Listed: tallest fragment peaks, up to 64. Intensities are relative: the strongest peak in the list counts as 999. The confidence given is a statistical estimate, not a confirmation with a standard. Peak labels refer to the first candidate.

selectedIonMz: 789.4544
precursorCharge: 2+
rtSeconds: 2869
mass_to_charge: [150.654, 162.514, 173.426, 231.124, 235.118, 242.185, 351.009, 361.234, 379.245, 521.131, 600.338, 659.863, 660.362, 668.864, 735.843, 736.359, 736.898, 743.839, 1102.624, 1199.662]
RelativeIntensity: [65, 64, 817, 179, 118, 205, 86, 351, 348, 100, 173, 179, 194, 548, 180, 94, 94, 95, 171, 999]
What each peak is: 1199.662 y12 | 668.864 y13^2+ | 361.234 b3-H2O | 379.245 b3 | 242.185 b2 | 660.362 y13-NH3^2+ | 659.863 y13-H2O^2+ | 600.338 y12^2+ | 1102.624 y11 | 235.118 int HP
Possible identities:
1) IKHPGAVLTEGQTVK, tentative, 60%

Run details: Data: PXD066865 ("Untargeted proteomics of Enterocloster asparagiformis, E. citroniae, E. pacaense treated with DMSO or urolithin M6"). Sample details: material: cell lysate; treatment: vehicle (DMSO); time: 4 h. Peptides were produced with trypsin as the protease. The instrument was Orbitrap Fusion.